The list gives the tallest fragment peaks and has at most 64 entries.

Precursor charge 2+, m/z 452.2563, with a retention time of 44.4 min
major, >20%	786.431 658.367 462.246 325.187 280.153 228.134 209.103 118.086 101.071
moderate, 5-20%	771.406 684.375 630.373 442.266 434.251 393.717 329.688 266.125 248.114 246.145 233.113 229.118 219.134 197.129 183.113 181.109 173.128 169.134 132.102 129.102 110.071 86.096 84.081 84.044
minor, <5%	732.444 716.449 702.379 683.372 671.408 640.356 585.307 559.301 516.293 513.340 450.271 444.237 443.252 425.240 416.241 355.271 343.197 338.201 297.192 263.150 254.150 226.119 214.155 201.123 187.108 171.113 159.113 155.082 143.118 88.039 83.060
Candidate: HAGPVPVQV 0.99
PTMs: none
Chemical formula: C41H66N12O11
Precursor error: +0.7 ppm
Intensity explained: 76%
Species: Homo sapiens
Peak assignments: [(462.25, "b5"), (658.37, "b7"), (228.13, "y2-H2O"), (786.43, "b8"), (325.19, "internal PVQ"), (118.09, "y1"), (209.10, "b2"), (280.15, "b6++"), (101.07, "Q immonium"), (246.15, "y2"), (229.12, "y2-NH3"), (110.07, "H immonium"), (169.13, "internal PV-CO"), (84.04, "Q-NH3 immonium"), (434.25, "a5"), (393.72, "b8++"), (442.27, "y4"), (329.69, "b7++"), (630.37, "a7"), (197.13, "internal PV"), (181.11, "a2"), (266.13, "b3"), (248.11, "b3-H2O"), (444.24, "b5-H2O"), (443.25, "p-H2O++"), (425.24, "y4-NH3"), (559.30, "b6"), (226.12, "internal AGP"), (254.15, "internal GPV"), (155.08, "internal GP"), (640.36, "b7-H2O")]

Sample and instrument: Sample origin: Homo sapiens. The sample: run type: fraction series; strain: SK-N-MC expressing HLA-A*02:01; material: cells; health: Ewing sarcoma; treatment: interferon gamma; dose: 100 IU/mL; time: 24 h; extract: HLA class I peptides (bb7.2 immunoprecipitation); fraction: 5. No protease digestion was performed before the peptides were measured. How were the spectra acquired? On Orbitrap Fusion, using HCD.